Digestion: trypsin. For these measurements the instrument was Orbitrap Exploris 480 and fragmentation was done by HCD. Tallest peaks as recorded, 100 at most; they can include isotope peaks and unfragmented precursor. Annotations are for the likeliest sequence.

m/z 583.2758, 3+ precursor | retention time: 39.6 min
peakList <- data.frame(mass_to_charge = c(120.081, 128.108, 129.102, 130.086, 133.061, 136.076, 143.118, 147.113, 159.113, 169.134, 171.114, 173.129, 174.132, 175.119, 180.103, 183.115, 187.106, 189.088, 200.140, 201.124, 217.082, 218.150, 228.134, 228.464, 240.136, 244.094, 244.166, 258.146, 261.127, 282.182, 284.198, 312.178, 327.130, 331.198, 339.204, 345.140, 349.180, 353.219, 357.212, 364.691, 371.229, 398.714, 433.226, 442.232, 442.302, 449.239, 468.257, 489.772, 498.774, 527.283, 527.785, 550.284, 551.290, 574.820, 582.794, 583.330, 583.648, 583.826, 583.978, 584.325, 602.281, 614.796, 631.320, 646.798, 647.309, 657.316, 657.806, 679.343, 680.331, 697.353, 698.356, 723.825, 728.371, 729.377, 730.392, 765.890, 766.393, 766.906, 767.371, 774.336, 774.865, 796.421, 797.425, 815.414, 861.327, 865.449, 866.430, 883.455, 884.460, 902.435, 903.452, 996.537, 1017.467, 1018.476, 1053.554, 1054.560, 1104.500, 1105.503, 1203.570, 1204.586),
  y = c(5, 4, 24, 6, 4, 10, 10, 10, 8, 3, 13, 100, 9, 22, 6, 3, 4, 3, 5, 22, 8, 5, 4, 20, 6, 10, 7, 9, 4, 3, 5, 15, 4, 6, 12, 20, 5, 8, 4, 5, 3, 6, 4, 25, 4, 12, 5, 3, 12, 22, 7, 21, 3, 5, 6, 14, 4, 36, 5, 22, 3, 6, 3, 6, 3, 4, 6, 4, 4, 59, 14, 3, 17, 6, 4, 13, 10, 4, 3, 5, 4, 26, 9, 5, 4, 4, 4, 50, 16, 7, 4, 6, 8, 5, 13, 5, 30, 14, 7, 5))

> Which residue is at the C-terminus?
K = lysine.

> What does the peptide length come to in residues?
The peptide is 16 residues long.

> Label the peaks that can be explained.
mz,ion
147.113,y1
244.166,y2
331.198,y3
468.257,y4
631.320,y5
728.371,y6
364.691,y6++
815.414,y7
902.435,y8
1017.467,y9
1104.500,y10
1203.570,y11
602.281,y11++
723.825,y13++
201.124,b2
129.102,y1-H2O
130.086,y1-NH3
657.316,y12-H2O++
657.806,y12-NH3++
183.115,b2-H2O
173.129,a2
327.130,int. TDQ-H2O
345.140,int. TDQ
136.076,imm. Y
174.132,a2 isotope
729.377,y6 isotope
1018.476,y9 isotope
1105.503,y10 isotope

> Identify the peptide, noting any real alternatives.
SITDQVSDSSPYHSPK
Conf.: high, 99%
Alternative assignments: none
Probable co-eluting peptide: LGLSVFTHHR (2+), giving b2 171.114, y1 175.119, b3 284.198, y2 312.178, b4 371.229, y3 449.239, y4 550.284, y5 697.353, y6 796.421, y7 883.455, y8 996.537, y9 1053.554